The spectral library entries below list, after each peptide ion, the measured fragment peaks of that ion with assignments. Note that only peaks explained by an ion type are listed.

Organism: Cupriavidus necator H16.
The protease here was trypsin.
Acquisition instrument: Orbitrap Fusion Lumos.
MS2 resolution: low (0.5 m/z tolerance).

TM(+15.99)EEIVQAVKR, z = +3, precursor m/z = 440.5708
    157.05 (125) (y1-H2O)
    175.05 (201) (y1)
    248.96 (369) (b2)
    303.10 (384) (y2)
    350.62 (329) (y6(2+))
    402.23 (280) (y3)
    473.26 (999) (y4)
    474.35 (240) (y4 M+1)
    507.02 (204) (b4)
    536.20 (491) (y9(2+))
    601.32 (935) (y5)
    602.32 (414) (y5 M+1)
    620.17 (145) (b5)
    700.37 (721) (y6)
Confidence: 0.99

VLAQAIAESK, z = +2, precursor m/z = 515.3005
    129.07 (51) (y1-H2O)
    147.03 (66) (y1)
    185.11 (940) (a2)
    195.06 (27) (b2-H2O)
    213.10 (473) (b2)
    234.09 (178) (y2)
    284.07 (58) (b3)
    345.08 (36) (y3-H2O)
    412.08 (53) (b4)
    434.14 (214) (y4)
    547.16 (137) (y5)
    548.32 (35) (y5 M+1)
    618.20 (298) (y6)
    729.26 (102) (y7-NH3)
    730.15 (47) (y7-NH3 M+1)
    746.32 (142) (y7)
    747.49 (50) (y7 M+1)
    799.36 (28) (y8-H2O)
    817.31 (999) (y8)
    818.32 (331) (y8 M+1)
    930.43 (133) (y9)
Confidence: 0.99